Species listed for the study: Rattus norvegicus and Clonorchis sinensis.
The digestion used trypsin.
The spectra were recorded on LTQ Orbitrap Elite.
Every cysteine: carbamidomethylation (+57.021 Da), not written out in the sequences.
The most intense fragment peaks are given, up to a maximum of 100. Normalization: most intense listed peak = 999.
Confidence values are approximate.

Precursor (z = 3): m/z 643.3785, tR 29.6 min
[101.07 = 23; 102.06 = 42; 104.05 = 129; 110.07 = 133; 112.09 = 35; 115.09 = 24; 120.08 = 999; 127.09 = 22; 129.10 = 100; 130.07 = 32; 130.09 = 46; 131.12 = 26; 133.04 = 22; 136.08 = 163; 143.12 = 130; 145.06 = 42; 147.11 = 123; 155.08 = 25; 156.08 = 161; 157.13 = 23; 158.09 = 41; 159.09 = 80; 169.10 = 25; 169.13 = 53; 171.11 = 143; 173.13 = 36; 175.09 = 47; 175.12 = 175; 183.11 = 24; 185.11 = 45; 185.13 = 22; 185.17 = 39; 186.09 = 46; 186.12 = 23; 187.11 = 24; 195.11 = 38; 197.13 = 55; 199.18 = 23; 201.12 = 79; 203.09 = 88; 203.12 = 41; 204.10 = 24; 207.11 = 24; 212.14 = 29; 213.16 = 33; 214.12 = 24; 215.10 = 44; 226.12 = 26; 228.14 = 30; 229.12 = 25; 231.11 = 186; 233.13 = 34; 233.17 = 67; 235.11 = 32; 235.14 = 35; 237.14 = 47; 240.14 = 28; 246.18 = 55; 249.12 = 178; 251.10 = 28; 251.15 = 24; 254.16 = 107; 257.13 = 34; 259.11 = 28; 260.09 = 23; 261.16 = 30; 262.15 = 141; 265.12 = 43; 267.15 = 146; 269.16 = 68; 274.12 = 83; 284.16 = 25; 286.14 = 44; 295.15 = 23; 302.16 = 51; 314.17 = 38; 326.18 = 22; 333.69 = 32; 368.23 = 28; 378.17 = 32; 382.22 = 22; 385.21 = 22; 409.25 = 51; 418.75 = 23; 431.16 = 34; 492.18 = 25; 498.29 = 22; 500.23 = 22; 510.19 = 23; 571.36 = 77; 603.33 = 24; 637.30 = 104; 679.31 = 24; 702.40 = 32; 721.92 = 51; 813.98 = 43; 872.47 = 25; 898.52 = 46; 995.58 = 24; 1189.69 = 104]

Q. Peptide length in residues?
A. It contains 18 residues.

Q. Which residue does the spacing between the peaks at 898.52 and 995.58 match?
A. Subtraction gives 97.06, which matches the residue mass of proline (P) (97.05).

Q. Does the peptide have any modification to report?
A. Negative.

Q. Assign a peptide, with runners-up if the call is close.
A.
  VAMALPRPPPPVMPVSLR (prob. 0.99)

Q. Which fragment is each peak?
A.
104.05	imm M
112.09	imm R-NH3
143.12	a2
158.09	y1-NH3
171.11	b2
175.12	y1
302.16	b3
418.75	b8++
498.29	y9++
571.36	y5
702.40	y6
721.92	y13++
813.98	y15++
898.52	y8
995.58	y9
1189.69	y11